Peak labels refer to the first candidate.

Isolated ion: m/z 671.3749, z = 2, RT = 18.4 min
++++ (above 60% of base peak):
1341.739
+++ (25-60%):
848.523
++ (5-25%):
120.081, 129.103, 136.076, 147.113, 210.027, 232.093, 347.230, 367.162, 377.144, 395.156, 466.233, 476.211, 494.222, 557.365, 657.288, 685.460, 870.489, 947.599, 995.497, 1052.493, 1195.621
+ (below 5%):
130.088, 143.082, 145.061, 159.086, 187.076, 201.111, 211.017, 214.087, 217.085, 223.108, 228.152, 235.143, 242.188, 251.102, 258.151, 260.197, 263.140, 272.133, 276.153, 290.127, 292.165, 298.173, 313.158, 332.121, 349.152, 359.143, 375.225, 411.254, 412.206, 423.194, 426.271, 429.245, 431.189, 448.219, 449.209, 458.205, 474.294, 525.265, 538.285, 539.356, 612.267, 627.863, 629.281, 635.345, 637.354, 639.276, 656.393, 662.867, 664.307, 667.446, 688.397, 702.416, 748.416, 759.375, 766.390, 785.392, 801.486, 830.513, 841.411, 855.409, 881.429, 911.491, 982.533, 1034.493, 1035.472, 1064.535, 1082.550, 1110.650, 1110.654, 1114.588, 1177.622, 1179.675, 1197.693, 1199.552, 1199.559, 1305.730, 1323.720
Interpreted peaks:
147.113 y1
260.197 y2
347.230 y3
557.365 y5
685.460 y6
848.523 y7
947.599 y8
474.294 y8(2+)
1110.654 y9
1197.693 y10
627.863 y11(2+)
145.061 b2
232.093 b3
395.156 b4
494.222 b5
657.288 b6
1082.550 b10
129.103 y1-H2O
130.088 y1-NH3
242.188 y2-H2O
539.356 y5-H2O
667.446 y6-H2O
830.513 y7-H2O
1179.675 y10-H2O
377.144 b4-H2O
476.211 b5-H2O
639.276 b6-H2O
1064.535 b10-H2O
1177.622 b11-H2O
367.162 a4
466.233 a5
662.867 precursor-NH3(2+)
1341.739 precursor
223.108 int(SY-CO)
235.143 int(YV-CO)
251.102 int(SY)
263.140 int(YV)
292.165 int(YK)
426.271 int(KPIS)
136.076 immonium Y
First choice: SGSYVYKPISLK [0.99]
Mods: none
Molecular formula: C63H100N14O18
Monoisotopic mass: 1340.7340 Da
Explained intensity: 66%
Residues the ladder does not order: P8-I9

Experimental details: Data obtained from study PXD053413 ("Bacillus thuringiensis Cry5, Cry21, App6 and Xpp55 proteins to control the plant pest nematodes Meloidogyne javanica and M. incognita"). The sample comes from Bacillus thuringiensis. The peptides come from proteins digested with trypsin. What were the spectra measured on? TripleTOF 6600.